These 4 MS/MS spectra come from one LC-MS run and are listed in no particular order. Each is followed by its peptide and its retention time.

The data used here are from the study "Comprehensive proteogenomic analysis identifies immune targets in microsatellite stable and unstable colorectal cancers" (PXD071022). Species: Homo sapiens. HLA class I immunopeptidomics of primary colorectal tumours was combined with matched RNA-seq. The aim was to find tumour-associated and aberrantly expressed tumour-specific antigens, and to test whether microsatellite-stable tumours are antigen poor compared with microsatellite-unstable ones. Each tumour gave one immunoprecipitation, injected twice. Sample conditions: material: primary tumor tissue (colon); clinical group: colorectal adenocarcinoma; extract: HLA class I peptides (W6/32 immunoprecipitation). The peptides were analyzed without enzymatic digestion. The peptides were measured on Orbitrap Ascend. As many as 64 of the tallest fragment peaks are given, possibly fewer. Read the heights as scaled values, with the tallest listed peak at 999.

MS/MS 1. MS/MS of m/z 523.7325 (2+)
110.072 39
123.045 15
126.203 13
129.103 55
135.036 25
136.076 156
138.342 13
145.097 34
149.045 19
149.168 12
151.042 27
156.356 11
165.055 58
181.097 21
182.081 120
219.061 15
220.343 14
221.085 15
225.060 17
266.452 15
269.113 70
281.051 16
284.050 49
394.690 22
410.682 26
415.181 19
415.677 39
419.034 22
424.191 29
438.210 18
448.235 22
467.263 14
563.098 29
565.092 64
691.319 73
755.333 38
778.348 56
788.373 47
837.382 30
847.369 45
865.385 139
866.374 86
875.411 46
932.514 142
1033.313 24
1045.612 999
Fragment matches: 136.076 [Imm-Y]; 865.385 [b7]; 182.081 [y1]; 866.374 [y7-NH3]; 691.319 [b5]; 269.113 [y2]; 778.348 [b6]; 847.369 [b7-H2O]; 755.333 [y6]; 837.382 [a7]; 424.191 [b7-H2O^2+]; 448.235 [b3]
Best hit: YQRENSSY (99%)
RT: 18.9 min

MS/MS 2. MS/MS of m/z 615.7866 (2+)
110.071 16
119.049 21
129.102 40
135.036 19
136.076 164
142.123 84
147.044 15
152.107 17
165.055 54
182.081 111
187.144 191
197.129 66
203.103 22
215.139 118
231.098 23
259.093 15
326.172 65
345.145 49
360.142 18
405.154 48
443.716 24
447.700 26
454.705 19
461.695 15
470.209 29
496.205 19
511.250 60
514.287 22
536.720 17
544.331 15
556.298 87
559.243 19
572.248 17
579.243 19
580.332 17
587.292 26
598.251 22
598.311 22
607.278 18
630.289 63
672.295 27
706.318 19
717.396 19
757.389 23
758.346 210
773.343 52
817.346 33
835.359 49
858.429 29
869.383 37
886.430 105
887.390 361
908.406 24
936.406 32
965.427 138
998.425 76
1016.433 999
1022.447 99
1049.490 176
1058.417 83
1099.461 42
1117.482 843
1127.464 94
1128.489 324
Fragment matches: 1016.433 [y7]; 1117.482 [y8]; 887.390 [y6]; 758.346 [y5]; 187.144 [a2]; 1049.490 [b8]; 136.076 [Imm-Y]; 215.139 [b2]; 182.081 [y1]; 886.430 [b7]; 998.425 [y7-H2O]; 197.129 [b2-H2O]; 326.172 [b3-H2O]; 630.289 [y4]; 345.145 [y2]; 1099.461 [y8-H2O]; 858.429 [a7]; 443.716 [b7^2+]; 757.389 [b6]; 231.098 [TE internal]; 203.103 [TE-CO internal]; 559.243 [y8^2+]; 607.278 [precursor-NH3^2+]; 360.142 [TEE internal]; 259.093 [EE internal]
Best hit: ITEEQREYY (99%)
RT: 40.5 min

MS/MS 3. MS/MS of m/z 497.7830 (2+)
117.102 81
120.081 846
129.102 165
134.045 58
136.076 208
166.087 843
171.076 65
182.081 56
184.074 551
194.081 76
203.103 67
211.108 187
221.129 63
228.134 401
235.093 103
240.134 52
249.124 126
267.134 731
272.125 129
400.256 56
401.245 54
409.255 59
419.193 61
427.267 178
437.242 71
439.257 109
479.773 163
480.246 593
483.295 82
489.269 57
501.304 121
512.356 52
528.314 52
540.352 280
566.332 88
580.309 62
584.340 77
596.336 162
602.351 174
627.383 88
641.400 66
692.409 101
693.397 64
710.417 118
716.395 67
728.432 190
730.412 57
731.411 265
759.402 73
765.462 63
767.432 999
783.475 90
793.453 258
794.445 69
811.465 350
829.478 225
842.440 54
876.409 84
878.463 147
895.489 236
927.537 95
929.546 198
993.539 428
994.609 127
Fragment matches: 767.432 [y7]; 120.081 [Imm-F]; 166.087 [y1]; 267.134 [y2]; 228.134 [b2]; 811.465 [b8-H2O]; 540.352 [b5]; 895.489 [y8]; 829.478 [b8]; 728.432 [b7]; 211.108 [b2-NH3]; 427.267 [b4]; 878.463 [y8-NH3]; 249.124 [y2-H2O]; 710.417 [b7-H2O]; 627.383 [b6]; 203.103 [TT internal]; 409.255 [b4-H2O]; 489.269 [precursor-NH3^2+]; 400.256 [KAIS internal]; 512.356 [a5]
Best hit: VQKAISTTF (99%)
RT: 50.2 min

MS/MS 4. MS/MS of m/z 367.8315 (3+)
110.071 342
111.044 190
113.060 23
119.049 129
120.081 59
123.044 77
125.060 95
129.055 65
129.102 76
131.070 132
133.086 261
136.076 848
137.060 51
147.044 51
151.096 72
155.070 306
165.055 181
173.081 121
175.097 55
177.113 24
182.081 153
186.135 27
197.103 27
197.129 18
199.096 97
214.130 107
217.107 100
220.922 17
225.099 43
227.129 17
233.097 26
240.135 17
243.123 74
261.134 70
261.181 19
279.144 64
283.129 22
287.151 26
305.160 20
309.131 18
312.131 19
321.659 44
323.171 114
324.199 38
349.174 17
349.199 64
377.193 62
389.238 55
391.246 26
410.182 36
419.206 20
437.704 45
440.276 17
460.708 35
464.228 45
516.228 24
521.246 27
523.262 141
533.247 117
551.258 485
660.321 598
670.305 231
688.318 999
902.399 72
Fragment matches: 688.318 [b6]; 136.076 [Imm-Y]; 660.321 [a6]; 551.258 [b5]; 110.071 [Imm-H]; 670.305 [b6-H2O]; 182.081 [y1]; 523.262 [a5]; 533.247 [b5-H2O]; 214.130 [b2]; 902.399 [b8-H2O]; 349.199 [a3]; 377.193 [b3]; 464.228 [b4]; 225.099 [SH internal]; 410.182 [b7^2+]; 460.708 [b8^2+]; 186.135 [a2]; 197.103 [b2-NH3]; 233.097 [MT internal]; 283.129 [y2]; 312.131 [SSH internal]
Best hit: RGYSSHMTY (99%)
RT: 32.8 min